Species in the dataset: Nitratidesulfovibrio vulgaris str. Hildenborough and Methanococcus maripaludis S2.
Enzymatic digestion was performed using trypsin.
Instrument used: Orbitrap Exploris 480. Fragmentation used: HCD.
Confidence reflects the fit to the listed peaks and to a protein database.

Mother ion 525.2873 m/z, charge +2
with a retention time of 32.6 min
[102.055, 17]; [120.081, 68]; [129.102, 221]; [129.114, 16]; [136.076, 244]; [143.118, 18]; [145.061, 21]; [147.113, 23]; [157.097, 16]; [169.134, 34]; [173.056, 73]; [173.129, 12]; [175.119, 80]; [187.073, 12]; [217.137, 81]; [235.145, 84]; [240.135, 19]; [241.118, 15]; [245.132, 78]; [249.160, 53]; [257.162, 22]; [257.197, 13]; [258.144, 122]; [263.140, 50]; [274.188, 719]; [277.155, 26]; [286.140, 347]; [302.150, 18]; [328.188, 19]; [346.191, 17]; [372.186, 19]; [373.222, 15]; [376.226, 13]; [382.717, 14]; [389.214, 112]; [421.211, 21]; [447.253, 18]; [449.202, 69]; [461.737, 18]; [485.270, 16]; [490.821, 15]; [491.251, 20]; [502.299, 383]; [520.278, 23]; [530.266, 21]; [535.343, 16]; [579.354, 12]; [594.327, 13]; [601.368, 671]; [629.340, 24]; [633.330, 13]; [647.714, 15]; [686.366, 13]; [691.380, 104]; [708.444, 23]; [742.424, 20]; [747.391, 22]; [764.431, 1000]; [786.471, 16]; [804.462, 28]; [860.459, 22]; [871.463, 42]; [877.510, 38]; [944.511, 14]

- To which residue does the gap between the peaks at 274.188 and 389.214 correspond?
  The gap comes to 115.026. The residue that fits is aspartate (D), residue mass 115.027.

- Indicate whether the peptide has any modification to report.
  No reportable modification.

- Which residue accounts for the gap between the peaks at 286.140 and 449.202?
  The spacing comes out at 163.062. That corresponds to tyrosine (Y), residue mass 163.063.

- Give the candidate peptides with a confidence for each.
  DGLYVLDVR - 0.99

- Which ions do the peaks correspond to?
  - y6, 764.431
- y2, 274.188
- y5, 601.368
- y4, 502.299
- b3, 286.140
- imm Y, 136.076
- a3, 258.144
- y3, 389.214
- int(YV-28), 235.145
- y1, 175.119
- b2, 173.056
- b4, 449.202
- int(LY-28), 249.160
- int(YV), 263.140
- y7, 877.510
- int(LY), 277.155
- y2-17, 257.162
- a4, 421.211
- a2, 145.061
- b5-18, 530.266
- int(YVLD), 491.251
- y3-17, 372.186
- int(VLD), 328.188
- y4-17, 485.270
- imm R, 129.114
- y6^2, 382.717
- int(LYV), 376.226

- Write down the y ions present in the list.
  y1, y2, y3, y4, y5, y6 and y7.

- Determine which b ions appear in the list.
  b2, b3 and b4.